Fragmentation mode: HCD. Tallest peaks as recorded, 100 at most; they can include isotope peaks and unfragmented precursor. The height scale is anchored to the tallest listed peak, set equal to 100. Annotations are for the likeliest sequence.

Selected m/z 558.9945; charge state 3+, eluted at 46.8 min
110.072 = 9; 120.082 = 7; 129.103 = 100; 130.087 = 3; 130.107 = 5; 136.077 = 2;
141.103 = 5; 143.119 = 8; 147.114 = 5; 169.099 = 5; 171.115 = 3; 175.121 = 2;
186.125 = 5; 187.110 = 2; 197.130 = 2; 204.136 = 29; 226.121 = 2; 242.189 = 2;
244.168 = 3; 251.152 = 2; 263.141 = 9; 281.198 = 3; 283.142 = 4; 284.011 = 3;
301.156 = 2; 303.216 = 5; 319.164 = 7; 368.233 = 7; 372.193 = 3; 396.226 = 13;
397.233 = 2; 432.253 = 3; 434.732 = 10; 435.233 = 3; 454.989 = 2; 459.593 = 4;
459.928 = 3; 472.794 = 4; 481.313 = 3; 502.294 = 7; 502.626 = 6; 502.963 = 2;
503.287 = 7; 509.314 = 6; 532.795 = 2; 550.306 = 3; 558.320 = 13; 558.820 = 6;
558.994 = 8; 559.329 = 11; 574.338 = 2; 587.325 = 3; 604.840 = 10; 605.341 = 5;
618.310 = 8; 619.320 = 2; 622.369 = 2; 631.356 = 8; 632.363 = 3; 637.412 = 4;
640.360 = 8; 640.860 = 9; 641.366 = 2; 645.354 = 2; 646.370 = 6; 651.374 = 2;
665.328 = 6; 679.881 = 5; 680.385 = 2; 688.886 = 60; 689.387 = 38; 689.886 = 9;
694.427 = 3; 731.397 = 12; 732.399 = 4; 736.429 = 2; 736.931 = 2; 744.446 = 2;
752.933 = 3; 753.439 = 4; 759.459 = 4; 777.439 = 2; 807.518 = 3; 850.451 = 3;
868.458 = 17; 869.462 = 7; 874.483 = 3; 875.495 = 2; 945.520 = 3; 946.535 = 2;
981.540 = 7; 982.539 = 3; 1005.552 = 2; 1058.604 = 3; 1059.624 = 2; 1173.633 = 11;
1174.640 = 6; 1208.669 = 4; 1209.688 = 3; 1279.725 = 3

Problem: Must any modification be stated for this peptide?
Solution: None to report.

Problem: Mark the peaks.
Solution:
y1 +K	147.114
y2 +G	204.136
y3 +D	319.164
y4 +L	432.253
y5 +A	503.287
y6 +D	618.310
y7 +L	731.397
y8 +H	868.458
y8++	434.732
y9 +I	981.540
y12 +GGL	1208.669
y12++	604.840
y13 +A	1279.725
y13++	640.360
y14++ +P	688.886
y14+++	459.593
y15++ +K	752.933
y15+++	502.294
b2 +GL	171.115
b8	694.427
b9 +I	807.518
b10++ +H	472.794
b13++ +LDA	622.369
b15++ +LD	736.429
y1-H2O	129.103
y1-NH3	130.087
y2-H2O	186.125
y2-NH3	187.110
y3-H2O	301.156
y8-H2O	850.451
y13-H2O++	631.356
y14-H2O++	679.881
b3-H2O	281.198
b3-H2O++	141.103
a2	143.119
prec+++	558.994
internal-PA	169.099
internal-PAG	226.121
internal-LK	242.189
internal-IH	251.152
internal-PAGG	283.142
internal-PAGGL	396.226
internal-PAGGLI	509.314
H immonium	110.072
y1-H2O 13C	130.107
internal-PAGGL 13C	397.233
y8++ 13C	435.233
y14+++ 13C	459.928
y15+++ 13C	502.626
y15+++ 13C2	502.963
prec+++ 13C	559.329
y12++ 13C	605.341
y13++ 13C	640.860
y13++ 13C2	641.366
y14-H2O++ 13C	680.385
y14++ 13C	689.387
y14++ 13C2	689.886
y7 13C	732.399
b15++ 13C	736.931
y15++ 13C	753.439
y8 13C	869.462
y9 13C	982.539

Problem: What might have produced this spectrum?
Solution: GLKPAGGLIHLDALDGK
Match probability: 99%